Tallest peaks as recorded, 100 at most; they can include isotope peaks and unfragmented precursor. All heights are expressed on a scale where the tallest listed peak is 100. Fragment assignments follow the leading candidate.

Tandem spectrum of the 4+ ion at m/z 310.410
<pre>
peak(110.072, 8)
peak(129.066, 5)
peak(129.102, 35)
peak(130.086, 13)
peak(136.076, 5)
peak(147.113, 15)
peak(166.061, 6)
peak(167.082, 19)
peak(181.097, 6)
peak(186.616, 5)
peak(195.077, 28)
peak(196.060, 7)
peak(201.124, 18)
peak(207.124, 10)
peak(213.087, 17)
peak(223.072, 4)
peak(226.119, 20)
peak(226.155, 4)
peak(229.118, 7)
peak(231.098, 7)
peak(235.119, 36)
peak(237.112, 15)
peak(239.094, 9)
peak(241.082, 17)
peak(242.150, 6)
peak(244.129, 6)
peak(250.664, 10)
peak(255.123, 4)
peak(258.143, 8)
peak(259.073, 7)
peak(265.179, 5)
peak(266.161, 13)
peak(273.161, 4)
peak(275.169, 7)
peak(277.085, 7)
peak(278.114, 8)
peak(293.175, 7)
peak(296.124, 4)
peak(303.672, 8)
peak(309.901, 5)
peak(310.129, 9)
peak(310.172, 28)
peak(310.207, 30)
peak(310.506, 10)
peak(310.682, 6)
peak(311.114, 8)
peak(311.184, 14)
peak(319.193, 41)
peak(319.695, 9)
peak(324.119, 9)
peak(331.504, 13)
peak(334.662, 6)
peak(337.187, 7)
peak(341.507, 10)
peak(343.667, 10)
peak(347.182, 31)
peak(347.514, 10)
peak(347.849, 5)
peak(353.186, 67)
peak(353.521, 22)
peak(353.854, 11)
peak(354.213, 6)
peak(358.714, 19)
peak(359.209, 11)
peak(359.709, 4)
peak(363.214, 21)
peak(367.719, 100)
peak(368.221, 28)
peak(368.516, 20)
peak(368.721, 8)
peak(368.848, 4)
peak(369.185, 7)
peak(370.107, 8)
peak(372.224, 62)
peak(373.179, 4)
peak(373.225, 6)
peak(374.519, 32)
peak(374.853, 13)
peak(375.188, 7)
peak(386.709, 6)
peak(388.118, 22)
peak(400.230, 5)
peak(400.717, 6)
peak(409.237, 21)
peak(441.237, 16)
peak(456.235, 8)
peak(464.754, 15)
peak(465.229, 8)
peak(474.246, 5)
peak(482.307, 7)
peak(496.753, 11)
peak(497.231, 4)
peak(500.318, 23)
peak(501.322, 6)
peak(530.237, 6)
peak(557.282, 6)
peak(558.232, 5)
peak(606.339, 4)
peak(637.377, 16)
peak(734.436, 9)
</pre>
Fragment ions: 110.072 = H immonium, 129.102 = y1-H2O, 130.086 = y1-NH3, 147.113 = y1, 186.616 = y3++, 201.124 = a2, 229.118 = b2, 242.150 = y4-NH3++, 250.664 = y4++, 258.143 = y2-NH3, 275.169 = y2, 319.193 = y5++, 319.695 = y5++ M+1, 354.213 = y3-H2O, 359.209 = y6-NH3++, 359.709 = y6-NH3++ M+1, 363.214 = internal PHK, 367.719 = y6++, 368.221 = y6++ M+1, 368.721 = y6++ M+2, 372.224 = y3, 373.225 = y3 M+1, 409.237 = y7-CH4SO++, 441.237 = y7++, 482.307 = y4-H2O, 496.753 = y8-H2O++, 500.318 = y4, 501.322 = y4 M+1, 637.377 = y5, 734.436 = y6
Best match: VEEM[Oxidation]PHKPQK
How sure: secure, 99%
Chemical formula: C53H87N15O17S; Bonds covered: 8 of 9; Protein match: Origin recognition complex subunit 6 (ORC6, Q9Y5N6); Location: 215-224; Precursor neutral mass: 1237.611 Da

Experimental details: The sample material stems from Homo sapiens. Protease used: trypsin. The fragments were produced by HCD.